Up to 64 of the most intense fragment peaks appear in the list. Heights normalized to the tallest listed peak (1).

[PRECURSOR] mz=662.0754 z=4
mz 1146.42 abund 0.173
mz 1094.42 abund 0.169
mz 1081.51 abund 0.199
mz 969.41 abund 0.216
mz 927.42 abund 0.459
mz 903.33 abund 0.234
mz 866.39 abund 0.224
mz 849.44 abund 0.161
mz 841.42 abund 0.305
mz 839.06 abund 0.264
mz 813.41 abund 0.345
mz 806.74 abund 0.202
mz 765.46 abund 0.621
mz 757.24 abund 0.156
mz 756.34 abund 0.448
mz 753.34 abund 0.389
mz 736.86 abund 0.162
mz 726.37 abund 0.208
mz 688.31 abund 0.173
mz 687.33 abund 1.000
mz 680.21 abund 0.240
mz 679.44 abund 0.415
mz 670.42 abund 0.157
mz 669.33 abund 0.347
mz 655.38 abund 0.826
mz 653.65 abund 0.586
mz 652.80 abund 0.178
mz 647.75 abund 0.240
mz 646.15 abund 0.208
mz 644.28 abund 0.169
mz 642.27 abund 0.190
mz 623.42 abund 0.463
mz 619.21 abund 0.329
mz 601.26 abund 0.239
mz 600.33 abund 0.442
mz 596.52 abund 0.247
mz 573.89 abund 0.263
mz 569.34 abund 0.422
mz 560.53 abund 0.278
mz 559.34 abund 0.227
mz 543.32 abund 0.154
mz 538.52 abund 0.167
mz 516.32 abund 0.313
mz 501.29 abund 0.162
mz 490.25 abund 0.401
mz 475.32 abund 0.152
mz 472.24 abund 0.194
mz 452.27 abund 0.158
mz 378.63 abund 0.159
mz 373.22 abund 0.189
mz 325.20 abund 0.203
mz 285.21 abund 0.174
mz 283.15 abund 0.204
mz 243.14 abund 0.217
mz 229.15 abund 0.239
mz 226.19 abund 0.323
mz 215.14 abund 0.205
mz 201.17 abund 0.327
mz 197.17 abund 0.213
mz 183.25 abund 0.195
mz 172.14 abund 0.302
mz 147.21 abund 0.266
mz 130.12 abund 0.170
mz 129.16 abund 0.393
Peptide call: KPQFVSPGQM[Oxidation]GNIVDKFHEGGNDK (high, 99%)
Chemical formula: C115H177N33O37S; Calculated monoisotopic mass: 2644.2704 Da; Share of listed intensity explained: 49%; Bond coverage: 17 of 23; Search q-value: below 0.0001
Fragment matches:
- 129.16: y1-H2O
- 147.21: y1
- 226.19: b2
- 378.63: y7 2+
- 452.27: y8 2+
- 472.24: y5-H2O
- 490.25: y5
- 501.29: b4
- 516.32: y9 2+
- 573.89: y10 2+
- 600.33: b5
- 619.21: y6
- 623.42: y11 2+
- 644.28: b12 2+
- 653.65: y18 3+
- 669.33: b6-H2O
- 670.42: b6-H2O M+1
- 687.33: b6
- 688.31: b6 M+1
- 736.86: y13 2+
- 756.34: y7
- 757.24: y7 M+1
- 765.46: y14 2+
- 839.06: y15 2+
- 841.42: b8
- 903.33: y8
- 969.41: b9
- 1146.42: y10

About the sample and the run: The sample was prepared from Salmonella phage SPN3US. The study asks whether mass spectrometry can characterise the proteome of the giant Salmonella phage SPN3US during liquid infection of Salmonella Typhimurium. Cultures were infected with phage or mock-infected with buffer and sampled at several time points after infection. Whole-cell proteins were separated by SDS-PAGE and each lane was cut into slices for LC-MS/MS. Sample conditions: material: cells; medium: M9CA medium with glucose. The digesting enzyme was trypsin. For these measurements the instrument was Orbitrap Fusion Lumos. Fragment m/z values are accurate only to about 0.5.